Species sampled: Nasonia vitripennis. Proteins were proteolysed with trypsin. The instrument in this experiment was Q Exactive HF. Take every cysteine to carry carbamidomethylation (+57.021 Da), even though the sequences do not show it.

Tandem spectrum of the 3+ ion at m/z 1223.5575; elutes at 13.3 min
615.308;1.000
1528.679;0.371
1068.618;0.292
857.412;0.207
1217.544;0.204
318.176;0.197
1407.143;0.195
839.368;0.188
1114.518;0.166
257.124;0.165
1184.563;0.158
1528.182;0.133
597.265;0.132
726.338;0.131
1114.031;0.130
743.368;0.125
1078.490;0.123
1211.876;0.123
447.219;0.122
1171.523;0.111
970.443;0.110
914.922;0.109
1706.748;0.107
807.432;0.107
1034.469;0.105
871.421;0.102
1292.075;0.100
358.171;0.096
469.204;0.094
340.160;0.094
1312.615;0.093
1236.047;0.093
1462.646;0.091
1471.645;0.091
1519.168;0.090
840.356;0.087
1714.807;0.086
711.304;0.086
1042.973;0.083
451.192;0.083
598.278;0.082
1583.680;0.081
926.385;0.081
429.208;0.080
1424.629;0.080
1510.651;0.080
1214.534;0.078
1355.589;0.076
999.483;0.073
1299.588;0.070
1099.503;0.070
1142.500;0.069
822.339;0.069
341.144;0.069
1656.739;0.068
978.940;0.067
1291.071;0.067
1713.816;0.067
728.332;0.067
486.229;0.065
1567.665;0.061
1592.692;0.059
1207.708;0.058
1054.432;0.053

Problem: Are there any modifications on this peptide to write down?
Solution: Modifications to report: none.

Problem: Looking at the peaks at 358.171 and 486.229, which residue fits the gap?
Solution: A residue mass of 128.059, that of glutamine (Q), matches the observed gap of 128.058.

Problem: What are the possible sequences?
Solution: QQTQQNQSQQQDAAQQDGKSEQGQQQQPAEGNK
Confidence: near certain, 99%

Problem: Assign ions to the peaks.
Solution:
mz,ion
257.124,b2
318.176,y3
340.160,b3-H2O
341.144,b3-NH3
358.171,b3
429.208,y4-H2O
447.219,y4
469.204,b4-NH3
486.229,b4
597.265,b5-NH3
598.278,y6-NH3
615.308,y6
711.304,b6-NH3
726.338,y7-NH3
728.332,b6
743.368,y7
839.368,b7-NH3
857.412,y16++
871.421,y8
914.922,y17++
926.385,b8-NH3
970.443,y18-NH3++
978.940,y18++
999.483,y9
1034.469,y19-NH3++
1042.973,y19++
1078.490,y20++
1114.031,y21++
1171.523,y22++
1184.563,y11
1217.544,parent-H2O+++
1291.071,y24-NH3++
1299.588,y24++
1312.615,y12
1407.143,y26++
1424.629,b12-H2O
1462.646,y27-NH3++
1519.168,b27-NH3++
1528.182,y28++
1528.679,y14
1567.665,b14-NH3
1583.680,y29-NH3++
1706.748,y31++
1713.816,y16
1714.807,y16 iso1

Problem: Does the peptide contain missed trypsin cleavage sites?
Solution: Uncut after K19; total 1.

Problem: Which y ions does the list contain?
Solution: y3, y4, y6, y7, y8, y9, y11, y12, y14, y16, y17, y18, y19, y20, y21, y22, y24, y26, y28 and y31.

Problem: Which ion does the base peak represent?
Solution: Assignment for m/z 615.308: y6, i.e. the last 6 residues (PAEGNK), charge 1+.